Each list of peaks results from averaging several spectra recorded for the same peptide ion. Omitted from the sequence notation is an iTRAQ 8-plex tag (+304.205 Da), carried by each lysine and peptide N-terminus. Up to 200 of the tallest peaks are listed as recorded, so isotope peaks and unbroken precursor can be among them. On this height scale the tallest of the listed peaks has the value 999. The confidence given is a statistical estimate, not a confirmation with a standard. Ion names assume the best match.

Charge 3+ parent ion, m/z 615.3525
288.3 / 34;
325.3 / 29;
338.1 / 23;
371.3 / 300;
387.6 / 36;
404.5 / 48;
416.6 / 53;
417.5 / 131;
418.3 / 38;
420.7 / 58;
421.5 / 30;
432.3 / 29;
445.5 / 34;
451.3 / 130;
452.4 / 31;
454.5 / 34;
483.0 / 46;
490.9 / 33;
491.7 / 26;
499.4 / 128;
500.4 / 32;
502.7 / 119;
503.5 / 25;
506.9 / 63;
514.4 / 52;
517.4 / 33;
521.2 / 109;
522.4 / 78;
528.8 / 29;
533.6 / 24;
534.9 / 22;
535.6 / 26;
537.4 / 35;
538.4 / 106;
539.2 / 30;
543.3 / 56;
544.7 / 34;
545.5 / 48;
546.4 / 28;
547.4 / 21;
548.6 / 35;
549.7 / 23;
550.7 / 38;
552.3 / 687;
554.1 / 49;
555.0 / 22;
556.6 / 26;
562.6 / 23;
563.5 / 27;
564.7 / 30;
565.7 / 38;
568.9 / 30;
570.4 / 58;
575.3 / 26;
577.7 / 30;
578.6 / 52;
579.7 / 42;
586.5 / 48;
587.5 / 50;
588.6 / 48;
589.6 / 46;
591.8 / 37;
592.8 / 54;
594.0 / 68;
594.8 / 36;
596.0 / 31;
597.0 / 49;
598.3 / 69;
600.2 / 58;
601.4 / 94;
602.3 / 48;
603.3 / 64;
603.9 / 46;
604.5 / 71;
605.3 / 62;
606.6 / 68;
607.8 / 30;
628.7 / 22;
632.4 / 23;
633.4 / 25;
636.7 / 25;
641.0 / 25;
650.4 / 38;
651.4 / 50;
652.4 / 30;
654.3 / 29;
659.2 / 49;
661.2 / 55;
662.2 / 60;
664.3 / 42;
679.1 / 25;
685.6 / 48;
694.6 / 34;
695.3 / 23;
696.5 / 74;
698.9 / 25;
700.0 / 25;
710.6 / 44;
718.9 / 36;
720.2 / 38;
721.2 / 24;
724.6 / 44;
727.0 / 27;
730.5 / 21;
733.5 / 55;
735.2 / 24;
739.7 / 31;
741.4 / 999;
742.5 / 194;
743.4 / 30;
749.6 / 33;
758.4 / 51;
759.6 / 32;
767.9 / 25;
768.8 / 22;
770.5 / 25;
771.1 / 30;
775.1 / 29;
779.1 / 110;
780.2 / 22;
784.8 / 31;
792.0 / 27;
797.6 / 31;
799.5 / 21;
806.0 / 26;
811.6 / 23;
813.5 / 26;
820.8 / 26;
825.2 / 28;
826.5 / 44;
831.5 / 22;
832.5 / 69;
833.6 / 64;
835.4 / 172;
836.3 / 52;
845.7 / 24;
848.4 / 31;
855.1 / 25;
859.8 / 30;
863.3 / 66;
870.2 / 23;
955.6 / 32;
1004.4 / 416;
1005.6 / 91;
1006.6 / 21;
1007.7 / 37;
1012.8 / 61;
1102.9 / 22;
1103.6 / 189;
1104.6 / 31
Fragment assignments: y6 at 741.4; y6++ at 371.3; y8 at 955.6; b2 at 517.4; b4 at 733.5; b5 at 832.5; b7 at 1004.4; b7++ at 502.7; b8 at 1103.6; b8++ at 552.3; b12++ at 779.1; b13++ at 835.4; b2-H2O at 499.4; b2-H2O isotope at 500.4; y6 isotope at 742.5; b7 isotope at 1005.6; b8 isotope at 1104.6
Potential peptides:
1) VLTDVGDVPVQEIR | 0.99
Monoisotopic mass: 1843.0358 Da; Bond coverage: 8 of 13; From protein: Arginase 1, mitochondrial (ARGAH1, P46637); Residues: 113-126; Species: Arabidopsis thaliana; Stretches of unproven order: V1-L2, T3-D4, P9-E12

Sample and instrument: The biological material was derived from Arabidopsis thaliana. Spectra were acquired by CID fragmentation. Fragment masses are of low resolution, good to about 0.5 m/z.